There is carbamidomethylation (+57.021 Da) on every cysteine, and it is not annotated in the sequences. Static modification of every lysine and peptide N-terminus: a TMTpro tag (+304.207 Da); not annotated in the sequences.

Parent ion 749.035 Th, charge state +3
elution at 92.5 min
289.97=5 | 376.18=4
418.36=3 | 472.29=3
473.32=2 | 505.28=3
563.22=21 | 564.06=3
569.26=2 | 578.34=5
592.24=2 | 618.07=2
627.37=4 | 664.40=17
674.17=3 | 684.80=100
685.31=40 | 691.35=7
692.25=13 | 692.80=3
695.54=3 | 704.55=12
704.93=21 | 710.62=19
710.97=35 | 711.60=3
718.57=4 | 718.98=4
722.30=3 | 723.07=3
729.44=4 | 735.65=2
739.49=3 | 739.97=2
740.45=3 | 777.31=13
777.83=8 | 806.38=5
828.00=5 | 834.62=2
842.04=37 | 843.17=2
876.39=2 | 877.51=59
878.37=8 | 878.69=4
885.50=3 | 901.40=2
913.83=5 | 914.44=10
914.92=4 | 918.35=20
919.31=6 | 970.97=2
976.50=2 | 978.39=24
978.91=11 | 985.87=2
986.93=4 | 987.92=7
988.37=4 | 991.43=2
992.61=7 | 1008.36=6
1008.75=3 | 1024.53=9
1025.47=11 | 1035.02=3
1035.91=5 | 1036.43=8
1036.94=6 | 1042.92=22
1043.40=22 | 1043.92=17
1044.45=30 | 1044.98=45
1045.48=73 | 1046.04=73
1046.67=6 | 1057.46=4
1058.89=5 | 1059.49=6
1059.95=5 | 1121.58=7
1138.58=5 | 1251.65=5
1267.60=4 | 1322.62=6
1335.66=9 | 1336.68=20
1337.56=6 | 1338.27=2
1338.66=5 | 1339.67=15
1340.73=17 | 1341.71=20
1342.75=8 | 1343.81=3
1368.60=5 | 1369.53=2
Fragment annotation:
m/z 684.80: y_12(2+)
m/z 777.83: y_14(2+)
m/z 842.04: y_15(2+)
m/z 877.51: b_5
m/z 914.44: b_14(2+)
m/z 978.39: b_15(2+)
m/z 988.37: y_9
m/z 1368.60: y_12
m/z 1369.53: y_12 iso1
Best candidate: QEEADHRSAAERAAEDR
Probability correct: 99%
Modified residues: only the fixed ones
Molecular formula: C83[13C]7H146N30[15N]2O35
Theoretical neutral mass: 2244.0804 Da
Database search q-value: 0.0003
Order taken from the database: Q1-E2, A4-D5, H6-S8, A9-A14, D16-R17

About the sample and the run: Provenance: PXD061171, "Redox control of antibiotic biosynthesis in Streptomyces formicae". Derived from Streptomyces formicae. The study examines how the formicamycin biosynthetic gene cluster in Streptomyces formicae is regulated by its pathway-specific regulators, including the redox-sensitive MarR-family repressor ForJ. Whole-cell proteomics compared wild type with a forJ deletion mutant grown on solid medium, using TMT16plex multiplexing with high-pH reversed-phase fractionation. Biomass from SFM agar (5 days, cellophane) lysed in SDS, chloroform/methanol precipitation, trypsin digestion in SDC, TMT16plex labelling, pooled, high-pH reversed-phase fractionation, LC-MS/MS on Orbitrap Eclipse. Digestion was done with trypsin. Precursors were fragmented using CID; instrument: Orbitrap Eclipse. Fragment masses are of low resolution, good to about 0.5 m/z.